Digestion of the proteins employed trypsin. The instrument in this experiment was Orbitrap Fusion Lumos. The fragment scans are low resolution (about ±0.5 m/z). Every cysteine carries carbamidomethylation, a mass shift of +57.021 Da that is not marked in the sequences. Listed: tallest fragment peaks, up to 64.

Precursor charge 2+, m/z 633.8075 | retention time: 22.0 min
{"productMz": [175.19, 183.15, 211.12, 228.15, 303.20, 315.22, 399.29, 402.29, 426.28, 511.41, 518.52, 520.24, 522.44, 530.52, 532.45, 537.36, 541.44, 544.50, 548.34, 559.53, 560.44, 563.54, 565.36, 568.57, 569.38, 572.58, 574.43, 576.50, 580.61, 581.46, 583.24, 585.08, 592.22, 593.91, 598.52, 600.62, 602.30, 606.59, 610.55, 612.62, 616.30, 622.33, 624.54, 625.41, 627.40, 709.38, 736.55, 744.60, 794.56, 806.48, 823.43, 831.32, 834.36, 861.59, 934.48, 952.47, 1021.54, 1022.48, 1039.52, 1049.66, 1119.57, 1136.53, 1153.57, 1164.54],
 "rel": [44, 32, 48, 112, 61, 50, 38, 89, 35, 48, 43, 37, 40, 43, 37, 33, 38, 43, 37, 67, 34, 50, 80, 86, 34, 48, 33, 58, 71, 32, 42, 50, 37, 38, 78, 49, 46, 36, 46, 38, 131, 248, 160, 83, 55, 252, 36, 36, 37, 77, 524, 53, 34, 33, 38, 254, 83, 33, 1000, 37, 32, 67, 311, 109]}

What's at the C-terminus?
Arginine (R)

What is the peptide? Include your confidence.
INSENSGYVQR
Posterior probability: 99%

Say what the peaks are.
175.19: y1 | 211.12: b2-NH3 | 228.15: b2 | 303.20: y2 | 315.22: b3 | 402.29: y3 | 426.28: b4-H2O | 520.24: y9(2+) | 548.34: y4-NH3 | 565.36: y4 | 568.57: y10-H2O(2+) | 622.33: y5 | 624.54: parent-H2O(2+) | 709.38: y6 | 806.48: y7-NH3 | 823.43: y7 | 934.48: y8-H2O | 952.47: y8 | 1021.54: y9-H2O | 1039.52: y9 | 1136.53: y10-NH3 | 1153.57: y10

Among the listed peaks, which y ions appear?
y1, y2, y3, y4, y5, y6, y7, y8, y9 and y10.

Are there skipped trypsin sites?
None.

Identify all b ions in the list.
b2 and b3.